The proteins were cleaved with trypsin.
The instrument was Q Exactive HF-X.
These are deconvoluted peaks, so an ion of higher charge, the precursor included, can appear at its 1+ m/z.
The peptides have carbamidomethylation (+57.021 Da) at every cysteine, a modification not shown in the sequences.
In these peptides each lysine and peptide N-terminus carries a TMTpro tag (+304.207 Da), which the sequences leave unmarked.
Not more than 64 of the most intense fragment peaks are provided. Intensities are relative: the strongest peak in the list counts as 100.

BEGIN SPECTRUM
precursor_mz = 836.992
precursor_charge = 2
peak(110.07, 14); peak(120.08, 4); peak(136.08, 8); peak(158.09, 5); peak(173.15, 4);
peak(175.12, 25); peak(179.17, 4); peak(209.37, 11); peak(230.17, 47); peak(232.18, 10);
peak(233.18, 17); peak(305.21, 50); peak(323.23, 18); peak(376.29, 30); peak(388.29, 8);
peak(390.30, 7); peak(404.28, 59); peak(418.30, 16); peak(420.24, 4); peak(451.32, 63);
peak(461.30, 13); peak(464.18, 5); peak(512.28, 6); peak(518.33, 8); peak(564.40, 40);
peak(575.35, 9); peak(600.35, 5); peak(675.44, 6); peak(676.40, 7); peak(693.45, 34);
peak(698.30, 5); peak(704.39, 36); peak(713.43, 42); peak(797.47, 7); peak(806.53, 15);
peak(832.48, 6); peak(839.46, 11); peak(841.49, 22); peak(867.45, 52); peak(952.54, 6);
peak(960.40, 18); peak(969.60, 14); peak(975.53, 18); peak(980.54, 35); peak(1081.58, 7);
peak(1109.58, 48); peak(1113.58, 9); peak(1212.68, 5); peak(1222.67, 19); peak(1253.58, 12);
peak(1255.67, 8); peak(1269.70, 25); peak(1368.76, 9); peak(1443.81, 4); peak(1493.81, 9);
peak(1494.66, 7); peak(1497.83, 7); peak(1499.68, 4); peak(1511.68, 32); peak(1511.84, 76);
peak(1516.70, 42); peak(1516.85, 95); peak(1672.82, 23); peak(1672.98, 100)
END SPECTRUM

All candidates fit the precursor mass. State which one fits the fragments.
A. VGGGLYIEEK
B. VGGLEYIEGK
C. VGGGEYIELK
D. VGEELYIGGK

Option: C; peptide: VGGGEYIELK. Looking at matched b and y ions, we get 8 for A, 7 for B, 16 for C and 7 for D.

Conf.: near certain, 99%
Fragment assignments: y1 (451.32), y2 (564.40), y3 (693.45), y4 (806.53), y5 (969.60), y8 (1212.68), y9 (1269.70), b1 (404.28), b2 (461.30), b3 (518.33), b4 (575.35), b5 (704.39), b6 (867.45), b7 (980.54), b8 (1109.58), b9 (1222.67), y3-H2O (675.44), a1 (376.29), a5 (676.40), a6 (839.46), a7 (952.54), a8 (1081.58), precursor (1672.98), immonium Y (136.08), cleaved tag (305.21)